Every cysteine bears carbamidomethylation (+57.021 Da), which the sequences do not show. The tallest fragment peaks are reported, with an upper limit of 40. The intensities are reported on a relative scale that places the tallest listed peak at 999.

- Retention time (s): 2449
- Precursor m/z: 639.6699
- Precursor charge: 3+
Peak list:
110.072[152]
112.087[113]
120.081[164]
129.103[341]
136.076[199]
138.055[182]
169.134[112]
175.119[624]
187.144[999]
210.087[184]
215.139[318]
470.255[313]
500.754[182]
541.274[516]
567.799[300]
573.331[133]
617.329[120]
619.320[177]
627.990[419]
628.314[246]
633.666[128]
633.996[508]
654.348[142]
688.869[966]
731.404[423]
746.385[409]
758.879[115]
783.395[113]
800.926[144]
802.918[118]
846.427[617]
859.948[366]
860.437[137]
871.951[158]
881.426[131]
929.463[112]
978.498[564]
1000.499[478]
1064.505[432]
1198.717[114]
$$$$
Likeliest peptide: (+42.01)-RNLDIERPTYTNLNR
Assignment confidence: 80%
Peak annotations: 688.869 y11++, 175.119 y1, 978.498 y8, 541.274 b4, 633.996 prec-NH3+++, 746.385 y12++, 859.948 y14++, 470.255 b7++, 567.799 y9++, 136.076 immonium Y, 871.951 b14++, 654.348 b5, 633.666 prec-H2O+++, 617.329 y5, 802.918 y13++, 783.395 b6, 112.087 immonium R-NH3

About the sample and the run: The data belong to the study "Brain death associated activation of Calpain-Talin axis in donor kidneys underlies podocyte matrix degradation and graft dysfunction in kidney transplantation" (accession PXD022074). The sample is from Homo sapiens. Sample details: run type: fraction series; material: kidney cortex biopsy, pooled; fraction: gel slice 13. Proteins were digested with trypsin. Data acquired on Q Exactive HF.